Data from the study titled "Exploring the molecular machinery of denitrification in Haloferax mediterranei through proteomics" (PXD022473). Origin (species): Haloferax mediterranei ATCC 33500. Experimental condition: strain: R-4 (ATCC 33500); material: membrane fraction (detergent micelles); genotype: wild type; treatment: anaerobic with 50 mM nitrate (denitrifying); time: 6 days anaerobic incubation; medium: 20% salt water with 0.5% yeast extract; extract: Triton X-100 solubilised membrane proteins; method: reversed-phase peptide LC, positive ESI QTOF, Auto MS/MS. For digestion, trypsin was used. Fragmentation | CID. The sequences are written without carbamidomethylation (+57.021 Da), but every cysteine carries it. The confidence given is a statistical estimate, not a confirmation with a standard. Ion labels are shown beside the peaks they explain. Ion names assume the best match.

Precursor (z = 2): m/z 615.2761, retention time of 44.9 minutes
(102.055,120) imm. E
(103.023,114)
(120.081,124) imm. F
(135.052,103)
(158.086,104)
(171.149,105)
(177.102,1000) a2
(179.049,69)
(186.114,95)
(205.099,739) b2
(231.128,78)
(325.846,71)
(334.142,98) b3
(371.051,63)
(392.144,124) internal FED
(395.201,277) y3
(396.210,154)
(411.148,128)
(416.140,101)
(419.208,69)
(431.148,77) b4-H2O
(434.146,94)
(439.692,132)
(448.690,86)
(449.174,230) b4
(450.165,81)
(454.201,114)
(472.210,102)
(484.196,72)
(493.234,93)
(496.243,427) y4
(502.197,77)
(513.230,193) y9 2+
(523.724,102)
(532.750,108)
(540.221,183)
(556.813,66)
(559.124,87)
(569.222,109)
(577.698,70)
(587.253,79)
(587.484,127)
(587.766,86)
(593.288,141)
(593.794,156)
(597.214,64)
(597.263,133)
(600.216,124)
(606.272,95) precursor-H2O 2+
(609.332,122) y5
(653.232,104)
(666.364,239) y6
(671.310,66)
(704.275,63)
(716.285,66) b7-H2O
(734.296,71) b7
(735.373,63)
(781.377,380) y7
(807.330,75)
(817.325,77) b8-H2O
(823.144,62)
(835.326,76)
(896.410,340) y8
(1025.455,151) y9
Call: GFEDN[Deamidated]GITGYR, probability 0.99
Mods: deamidation on N5; Molecular formula: C53H76N14O20; Cleavages seen: 7 of 10; Precursor neutral mass: 1228.538 Da